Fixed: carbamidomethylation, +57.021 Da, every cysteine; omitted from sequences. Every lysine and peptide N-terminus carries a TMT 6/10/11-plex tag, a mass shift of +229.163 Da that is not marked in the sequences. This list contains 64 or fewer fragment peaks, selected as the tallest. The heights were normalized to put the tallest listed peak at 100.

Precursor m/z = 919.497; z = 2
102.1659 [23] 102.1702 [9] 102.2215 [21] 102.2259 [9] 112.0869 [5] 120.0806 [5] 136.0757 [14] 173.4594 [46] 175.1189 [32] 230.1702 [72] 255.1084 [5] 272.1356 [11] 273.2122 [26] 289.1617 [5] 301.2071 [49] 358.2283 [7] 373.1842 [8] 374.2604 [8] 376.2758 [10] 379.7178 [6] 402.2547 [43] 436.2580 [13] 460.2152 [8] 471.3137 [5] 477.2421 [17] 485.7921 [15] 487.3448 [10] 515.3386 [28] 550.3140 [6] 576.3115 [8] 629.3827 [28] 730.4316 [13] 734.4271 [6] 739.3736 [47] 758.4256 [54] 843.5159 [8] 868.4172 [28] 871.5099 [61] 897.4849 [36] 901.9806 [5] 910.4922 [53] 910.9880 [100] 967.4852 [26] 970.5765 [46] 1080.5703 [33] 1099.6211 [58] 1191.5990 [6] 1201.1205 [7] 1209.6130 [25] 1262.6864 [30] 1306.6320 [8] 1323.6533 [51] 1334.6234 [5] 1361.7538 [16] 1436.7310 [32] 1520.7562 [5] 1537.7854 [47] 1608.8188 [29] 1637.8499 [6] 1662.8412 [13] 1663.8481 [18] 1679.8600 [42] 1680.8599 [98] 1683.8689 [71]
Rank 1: ATLNELVEYVSTNR
Confidence in the match: near certain
PTMs: only the fixed ones
Molecular formula: C77[13C]4H133N20[15N]O27
Explained intensity: 68%
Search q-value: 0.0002
Protein's organism: Homo sapiens
Neutral mass: 1836.979 Da
Order not shown by the fragments: S11-T12
Peak assignments:
175.1189: y1+
289.1617: y2+
477.2421: y4+
576.3115: y5+
739.3736: y6+
868.4172: y7+
967.4852: y8+
1080.5703: y9+
1209.6130: y10+
1323.6533: y11+
1436.7310: y12+
1537.7854: y13+
301.2071: b1+
402.2547: b2+
515.3386: b3+
629.3827: b4+
758.4256: b5+
871.5099: b6+
970.5765: b7+
1099.6211: b8+
1262.6864: b9+
1361.7538: b10+
272.1356: y2-NH3+
373.1842: y3-NH3+
460.2152: y4-NH3+
1191.5990: y10-H2O+
1306.6320: y11-NH3+
1520.7562: y13-NH3+
273.2122: a1+
374.2604: a2+
487.3448: a3+
730.4316: a5+
843.5159: a6+
910.4922: precursor-H2O++
910.9880: precursor-NH3++
112.0869: imm(R-NH3)
136.0757: imm(Y)
230.1702: cleaved tag

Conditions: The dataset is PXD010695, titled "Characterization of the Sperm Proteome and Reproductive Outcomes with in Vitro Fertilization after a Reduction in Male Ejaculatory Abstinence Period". Sample from Homo sapiens. Sample details: material: sperm from semen; clinical group: normal. The proteins had been digested by trypsin. Measured on Orbitrap Fusion (HCD).